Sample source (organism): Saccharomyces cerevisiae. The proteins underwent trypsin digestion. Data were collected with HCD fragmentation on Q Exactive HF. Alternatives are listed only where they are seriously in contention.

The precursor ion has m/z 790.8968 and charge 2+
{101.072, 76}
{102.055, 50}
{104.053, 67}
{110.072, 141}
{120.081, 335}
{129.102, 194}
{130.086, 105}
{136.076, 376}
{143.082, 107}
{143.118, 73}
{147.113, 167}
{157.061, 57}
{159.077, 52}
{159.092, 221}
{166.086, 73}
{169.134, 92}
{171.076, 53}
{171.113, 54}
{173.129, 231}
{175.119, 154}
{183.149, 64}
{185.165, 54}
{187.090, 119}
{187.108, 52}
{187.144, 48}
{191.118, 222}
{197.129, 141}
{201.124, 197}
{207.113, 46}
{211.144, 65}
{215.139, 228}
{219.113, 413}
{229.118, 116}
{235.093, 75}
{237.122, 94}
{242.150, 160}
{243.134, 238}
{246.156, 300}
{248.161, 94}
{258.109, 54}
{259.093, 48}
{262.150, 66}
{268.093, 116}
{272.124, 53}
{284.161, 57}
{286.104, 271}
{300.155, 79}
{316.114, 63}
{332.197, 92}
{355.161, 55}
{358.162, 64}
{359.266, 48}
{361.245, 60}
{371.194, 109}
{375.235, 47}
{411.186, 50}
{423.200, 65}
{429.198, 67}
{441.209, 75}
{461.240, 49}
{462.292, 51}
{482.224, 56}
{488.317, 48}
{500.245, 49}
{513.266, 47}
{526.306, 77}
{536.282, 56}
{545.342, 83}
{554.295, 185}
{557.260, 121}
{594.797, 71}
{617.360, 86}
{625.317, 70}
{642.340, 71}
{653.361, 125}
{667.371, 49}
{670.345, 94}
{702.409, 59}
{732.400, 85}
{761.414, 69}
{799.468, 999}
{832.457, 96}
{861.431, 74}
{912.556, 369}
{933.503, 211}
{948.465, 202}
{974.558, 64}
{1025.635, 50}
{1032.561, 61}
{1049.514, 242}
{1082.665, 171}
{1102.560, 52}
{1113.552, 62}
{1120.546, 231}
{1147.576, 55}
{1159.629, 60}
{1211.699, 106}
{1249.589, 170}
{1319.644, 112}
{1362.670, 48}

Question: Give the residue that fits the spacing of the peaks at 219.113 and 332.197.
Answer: Observed difference: 113.084. Matching residue: leucine or isoleucine (L/I). Residue mass: 113.084.

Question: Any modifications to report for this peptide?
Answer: No reportable modification.

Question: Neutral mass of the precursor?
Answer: Using (m/z − 1.00728) × 2, the mass is 1579.779 Da.

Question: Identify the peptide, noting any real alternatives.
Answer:
#1 AFLEATSEDEIISR, probability 0.99

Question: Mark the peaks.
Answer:
102.06 imm E
120.08 imm F
175.12 y1
191.12 a2
219.11 b2
262.15 y2
332.20 b3
358.16 DEI internal
375.24 y3
461.24 b4
488.32 y4
617.36 y5
732.40 y6
861.43 y7
948.47 y8
1049.51 y9
1120.55 y10
1249.59 y11
1319.64 b12
1362.67 y12

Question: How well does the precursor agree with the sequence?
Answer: theoretical_mz=790.8938; error=+3.8 ppm.

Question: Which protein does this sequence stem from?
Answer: ATP-dependent 6-phosphofructokinase subunit alpha (PFK1, P16861), residues 173 to 186.

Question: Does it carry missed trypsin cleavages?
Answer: Zero missed sites.